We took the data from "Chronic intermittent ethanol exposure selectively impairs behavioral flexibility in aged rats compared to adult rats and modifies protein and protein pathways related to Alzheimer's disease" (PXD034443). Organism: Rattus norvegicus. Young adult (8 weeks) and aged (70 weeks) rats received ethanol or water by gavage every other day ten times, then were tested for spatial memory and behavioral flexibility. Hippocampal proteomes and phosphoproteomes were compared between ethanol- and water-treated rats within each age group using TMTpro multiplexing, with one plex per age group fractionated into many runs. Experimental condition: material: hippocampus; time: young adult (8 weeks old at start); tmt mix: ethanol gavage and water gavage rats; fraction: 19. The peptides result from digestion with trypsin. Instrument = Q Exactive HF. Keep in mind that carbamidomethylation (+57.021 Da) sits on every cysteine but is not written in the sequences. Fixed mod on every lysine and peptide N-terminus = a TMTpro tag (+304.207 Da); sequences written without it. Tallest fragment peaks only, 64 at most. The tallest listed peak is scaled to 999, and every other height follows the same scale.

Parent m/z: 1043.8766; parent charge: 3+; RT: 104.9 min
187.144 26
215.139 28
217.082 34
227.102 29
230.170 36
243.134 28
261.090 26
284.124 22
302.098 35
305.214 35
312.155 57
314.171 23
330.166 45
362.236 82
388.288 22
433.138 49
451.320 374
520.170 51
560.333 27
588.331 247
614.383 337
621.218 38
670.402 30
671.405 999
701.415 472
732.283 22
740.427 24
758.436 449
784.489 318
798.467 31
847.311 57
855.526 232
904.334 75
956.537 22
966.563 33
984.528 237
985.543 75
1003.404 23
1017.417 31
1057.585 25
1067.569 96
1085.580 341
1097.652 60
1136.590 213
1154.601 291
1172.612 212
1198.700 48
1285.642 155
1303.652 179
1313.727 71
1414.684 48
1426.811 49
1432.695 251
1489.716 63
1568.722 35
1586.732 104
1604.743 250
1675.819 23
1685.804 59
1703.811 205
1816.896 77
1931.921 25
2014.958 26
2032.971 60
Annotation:
451.320  y1
614.383  y2
671.405  y3
784.489  y4
855.526  y5
1097.652  y7
1198.700  y8
1313.727  y9
1426.811  y10
362.236  b1
588.331  b3
701.415  b4
758.436  b5
984.528  b7
1085.580  b8
1172.612  b9
1303.652  b10
1432.695  b11
1489.716  b12
1604.743  b13
1703.811  b14
1816.896  b15
1931.921  b16
2032.971  b17
966.563  y6-H2O
740.427  b5-H2O
1067.569  b8-H2O
1154.601  b9-H2O
1285.642  b10-H2O
1414.684  b11-H2O
1586.732  b13-H2O
1685.804  b14-H2O
2014.958  b17-H2O
560.333  a3
956.537  a7
1057.585  a8
1675.819  a14
187.144  internal-TL-CO
215.139  internal-TL
217.082  internal-DT
227.102  internal-PE
243.134  internal-EL
261.090  internal-ME
284.124  internal-GPE
302.098  internal-EGD
312.155  internal-LDT-H2O
314.171  internal-LEA
330.166  internal-LDT
433.138  internal-MEGD
305.214  intact tag
Ranked matches: {"GPELGPETSMEGDVLDTLEALGYK": "99%"}
Modifications: only the fixed ones; Mass error: -0.2 ppm